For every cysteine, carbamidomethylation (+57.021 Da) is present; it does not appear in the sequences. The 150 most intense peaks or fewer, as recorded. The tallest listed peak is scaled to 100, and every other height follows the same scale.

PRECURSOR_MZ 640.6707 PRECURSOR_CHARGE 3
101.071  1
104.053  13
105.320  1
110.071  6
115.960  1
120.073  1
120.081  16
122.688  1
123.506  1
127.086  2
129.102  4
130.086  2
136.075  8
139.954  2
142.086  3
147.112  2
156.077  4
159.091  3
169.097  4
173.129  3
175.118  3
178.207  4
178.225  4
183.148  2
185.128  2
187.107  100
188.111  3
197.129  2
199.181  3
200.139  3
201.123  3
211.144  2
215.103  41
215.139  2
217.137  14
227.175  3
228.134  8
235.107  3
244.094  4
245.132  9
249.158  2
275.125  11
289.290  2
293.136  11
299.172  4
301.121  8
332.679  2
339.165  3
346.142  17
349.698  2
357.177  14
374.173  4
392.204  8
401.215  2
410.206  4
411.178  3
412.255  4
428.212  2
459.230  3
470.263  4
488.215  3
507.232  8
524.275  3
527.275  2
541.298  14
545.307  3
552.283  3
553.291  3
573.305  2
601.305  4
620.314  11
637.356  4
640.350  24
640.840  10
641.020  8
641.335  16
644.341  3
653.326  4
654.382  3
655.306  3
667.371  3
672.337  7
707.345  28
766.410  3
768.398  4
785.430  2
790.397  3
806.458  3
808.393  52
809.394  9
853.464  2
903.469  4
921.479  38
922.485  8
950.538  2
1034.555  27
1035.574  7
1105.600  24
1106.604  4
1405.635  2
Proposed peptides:
* DVMLENLALLTSLDVHH, probability 99%
Modified residues: none | Calculated monoisotopic mass: 1918.9822 Da | Precursor error: +4.2 ppm | Explained intensity: 69% | Measured neutral mass: 1918.990 Da | Cleavage: one end was not made by the enzyme | Stretches of unproven order: D1-V2, E5-L7
Fragment matches:
104.053  immonium M
110.071  immonium H
156.077  y1
173.129  internal-SL-28
185.128  internal-LA
187.107  a2
188.111  a2 iso1
197.129  internal-LT-18
199.181  internal-LL-28
200.139  internal-NL-28
201.123  internal-SL
215.103  b2
215.139  internal-LT
217.137  internal-ML-28
227.175  internal-LL
228.134  internal-NL
244.094  internal-EN
245.132  internal-ML
275.125  y2-18
293.136  y2
299.172  internal-NLA
339.165  internal-LEN-18
346.142  b3
357.177  internal-LEN
374.173  internal-MLE
392.204  y3
412.255  internal-NLAL
428.212  internal-ENLA
459.230  b4
470.263  internal-LENL
488.215  internal-MLEN
507.232  y4
620.314  y5
707.345  y6
808.393  y7
809.394  y7 iso1
903.469  y8-18
921.479  y8
922.485  y8 iso1
1034.555  y9
1035.574  y9 iso1
1105.600  y10
1106.604  y10 iso1

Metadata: The sample: run type: standard; material: synthetic tryptic peptide pool. Spectra were acquired by HCD fragmentation; the instrument was Orbitrap Fusion ETD. No biological sample was used; the peptides were synthesised.